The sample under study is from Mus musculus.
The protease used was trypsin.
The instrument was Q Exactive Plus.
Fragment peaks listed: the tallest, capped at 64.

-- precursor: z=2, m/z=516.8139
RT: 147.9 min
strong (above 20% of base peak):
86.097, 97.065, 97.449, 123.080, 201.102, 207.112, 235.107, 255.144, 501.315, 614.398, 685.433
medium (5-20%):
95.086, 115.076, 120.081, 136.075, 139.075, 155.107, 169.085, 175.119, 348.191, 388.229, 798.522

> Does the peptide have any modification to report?
None to report.

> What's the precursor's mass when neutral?
1031.613 Da, from (m/z − 1.00728) × 2.

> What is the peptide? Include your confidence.
SFLALLVNR
Confidence: near certain, 99%

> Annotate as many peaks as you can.
a2 = 207.11, immonium L/I = 86.10, b2 = 235.11, y6 = 685.43, y5 = 614.40, y4 = 501.32, y7 = 798.52, y3 = 388.23, y1 = 175.12, b3 = 348.19, immonium F = 120.08